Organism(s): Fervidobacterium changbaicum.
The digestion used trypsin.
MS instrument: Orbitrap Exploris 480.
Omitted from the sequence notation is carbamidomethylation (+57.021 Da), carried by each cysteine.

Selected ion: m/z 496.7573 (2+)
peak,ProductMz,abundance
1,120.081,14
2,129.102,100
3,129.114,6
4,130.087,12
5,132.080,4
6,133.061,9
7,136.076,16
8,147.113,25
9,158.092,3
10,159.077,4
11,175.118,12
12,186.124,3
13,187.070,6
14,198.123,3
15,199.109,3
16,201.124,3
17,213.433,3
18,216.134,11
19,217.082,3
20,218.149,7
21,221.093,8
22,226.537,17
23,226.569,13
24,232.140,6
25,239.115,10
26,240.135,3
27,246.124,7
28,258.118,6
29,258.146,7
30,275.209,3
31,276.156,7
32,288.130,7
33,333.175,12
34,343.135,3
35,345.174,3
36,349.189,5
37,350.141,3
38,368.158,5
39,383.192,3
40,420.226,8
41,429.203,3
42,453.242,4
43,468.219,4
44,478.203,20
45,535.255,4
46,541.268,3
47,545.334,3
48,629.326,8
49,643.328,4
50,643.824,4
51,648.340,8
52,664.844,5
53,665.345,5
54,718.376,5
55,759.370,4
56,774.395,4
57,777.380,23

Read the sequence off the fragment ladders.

Since the precursor at m/z 496.7573 has charge 2+, its neutral mass is 991.500 Da.

y series, reading in from the C-terminus, initial value water plus a proton (19.018):
y1 147.113: +128.095 = K
y2 218.149: +71.036 = A
y3 349.189: +131.040 = M
y4 420.226: +71.037 = A
y5 535.255: +115.029 = D
y6 648.340: +113.085 = L/I
y7 777.380: +129.040 = E
From the final y ion to the whole peptide (MH+): 215.13 = a gap, perhaps K + S

b series from the N-terminal end, starting value H+ (1.007):
b2 216.134: +215.127 = a gap, perhaps K + S
b3 345.174: +129.040 = E

Sequence with mass gaps: <gap 215.127>ELDAMAK. Each L may be isoleucine.

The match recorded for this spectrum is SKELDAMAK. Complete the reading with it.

- SK: calculated 215.127, observed 215.127
Peptide mass: 991.501 Da (calculated).

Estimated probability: 99%
Peak labels:
ion	m/z
y1-H2O+	129.102
y1-NH3+	130.087
y1+	147.113
b2-H2O+	198.123
b2-NH3+	199.109
y2-NH3+	201.124
b2+	216.134
y2+	218.149
b3+	345.174
y3+	349.189
y4+	420.226
y8++	453.242
y5+	535.255
y6+	648.340
y7-H2O+	759.370
y7+	777.380